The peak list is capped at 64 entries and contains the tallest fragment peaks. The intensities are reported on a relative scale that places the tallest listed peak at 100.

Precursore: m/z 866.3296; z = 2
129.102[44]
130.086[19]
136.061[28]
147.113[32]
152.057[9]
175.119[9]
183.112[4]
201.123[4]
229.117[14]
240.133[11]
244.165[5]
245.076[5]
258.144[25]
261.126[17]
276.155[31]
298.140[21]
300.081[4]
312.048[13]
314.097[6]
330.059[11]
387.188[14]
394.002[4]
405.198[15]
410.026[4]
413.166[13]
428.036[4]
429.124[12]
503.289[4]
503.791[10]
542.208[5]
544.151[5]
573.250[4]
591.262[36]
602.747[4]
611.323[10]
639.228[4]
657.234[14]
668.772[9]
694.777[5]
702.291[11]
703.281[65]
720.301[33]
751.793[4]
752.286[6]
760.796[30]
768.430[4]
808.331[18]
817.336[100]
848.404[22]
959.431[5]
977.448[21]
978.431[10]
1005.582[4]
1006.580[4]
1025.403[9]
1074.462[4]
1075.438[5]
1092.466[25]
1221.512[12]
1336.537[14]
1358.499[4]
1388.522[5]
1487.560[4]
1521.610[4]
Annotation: 147.113 = y1, 276.155 = y2, 405.198 = y3, 591.262 = y5, 720.301 = y6, 848.404 = y7, 977.448 = y8, 1092.466 = y9, 1221.512 = y10, 1336.537 = y11, 668.772 = y11 2+, 229.117 = b2, 129.102 = y1-H2O, 130.086 = y1-NH3, 258.144 = y2-H2O, 387.188 = y3-H2O, 573.250 = y5-H2O, 702.291 = y6-H2O, 703.281 = y6-NH3, 959.431 = y8-H2O, 1074.462 = y9-H2O, 1075.438 = y9-NH3, 602.747 = y10-NH3 2+, 760.796 = y13-H3PO4 2+, 298.140 = b3-H3PO4, 413.166 = b4-H3PO4, 542.208 = b5-H3PO4, 657.234 = b6-H3PO4, 1487.560 = b13-H3PO4, 201.123 = a2, 817.336 = parent-H3PO4 2+, 245.076 = internal DE
Candidate sequences:
  LDS(+79.97)DEDEKEGEEEK, 0.99
Modified residues: phosphorylation on S3 | Formula: C65H103N16O37P | Precursor mass error: +2.2 ppm | Bonds covered: 11 of 13 | Observed mass: 1730.645 Da | Order not fixed by the main ion series: L1-D2, G10-E11

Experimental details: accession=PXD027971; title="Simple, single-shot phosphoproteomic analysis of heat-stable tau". Species listed for the study: Macaca mulatta and Rattus norvegicus. Experimental condition: material: dorsolateral prefrontal cortex; time: 15.5 years of age; age group: young; extract: heat-stable fraction, TiO2 phosphopeptide enrichment. Peptides were generated by digestion with trypsin. The instrument used was Q Exactive.